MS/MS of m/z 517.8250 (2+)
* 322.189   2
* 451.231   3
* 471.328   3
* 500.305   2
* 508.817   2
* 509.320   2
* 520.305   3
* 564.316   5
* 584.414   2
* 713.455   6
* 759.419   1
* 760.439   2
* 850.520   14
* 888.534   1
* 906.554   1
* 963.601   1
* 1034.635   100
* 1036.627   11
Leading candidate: ALHEIPVKK [0.99]
Chemical formula: C48H83N13O12
Error: +6.8 ppm
Cleavages seen: 7 of 8
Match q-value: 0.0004
Species: Homo sapiens
Measured neutral mass: 1033.635 Da
Order taken from the database: P6-V7
Interpreted peaks:
471.328: y4
584.414: y5
713.455: y6
850.520: y7
963.601: y8
322.189: b3
451.231: b4
564.316: b5
760.439: b7
888.534: b8
508.817: p-H2O^2+
1034.635: p
509.320: p-H2O^2+ M+1

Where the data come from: The sample is from Homo sapiens. Islets lysed by bead beating in IGEPAL buffer; HLA-I complexes immunoprecipitated with W6/32 beads, peptides acid-eluted, 5 kDa filtered, C18 cleaned; nanoElute Aurora C18 60 min gradient on timsTOF SCP, DDA-PASEF. Conditions of this sample: material: pancreatic islets; clinical group: non-diabetic donor; treatment: none (untreated); extract: HLA class I-bound peptides (W6/32 immunoprecipitation). The peptides under study were measured in the absence of a protease digestion step. Analysis was carried out on timsTOF SCP.